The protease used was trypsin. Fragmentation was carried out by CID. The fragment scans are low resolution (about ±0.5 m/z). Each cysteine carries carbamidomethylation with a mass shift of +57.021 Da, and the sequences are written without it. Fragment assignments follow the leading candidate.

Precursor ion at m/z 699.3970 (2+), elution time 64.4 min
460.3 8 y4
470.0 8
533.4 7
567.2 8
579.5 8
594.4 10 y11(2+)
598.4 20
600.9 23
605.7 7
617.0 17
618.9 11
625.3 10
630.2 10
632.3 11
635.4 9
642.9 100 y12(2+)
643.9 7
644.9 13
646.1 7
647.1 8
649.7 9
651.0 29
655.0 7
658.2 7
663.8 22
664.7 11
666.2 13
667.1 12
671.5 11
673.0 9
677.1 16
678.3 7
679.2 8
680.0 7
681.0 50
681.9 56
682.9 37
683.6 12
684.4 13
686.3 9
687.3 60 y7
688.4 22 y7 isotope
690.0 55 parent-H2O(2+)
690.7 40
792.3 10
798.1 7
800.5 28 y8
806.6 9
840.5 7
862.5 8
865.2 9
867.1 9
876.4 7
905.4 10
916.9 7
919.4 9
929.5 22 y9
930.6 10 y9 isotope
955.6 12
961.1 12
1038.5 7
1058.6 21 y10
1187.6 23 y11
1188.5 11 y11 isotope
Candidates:
#1 LPEEELGGLVTLK	high
Modified residues: none | Elemental formula: C63H108N14O21 | Theoretical neutral mass: 1396.7813 Da | Precursor error: -1.4 ppm | Backbone bonds with an ion: 7 of 12 | Measured neutral mass: 1396.779 Da | Order taken from the database: G7-L9, V10-K13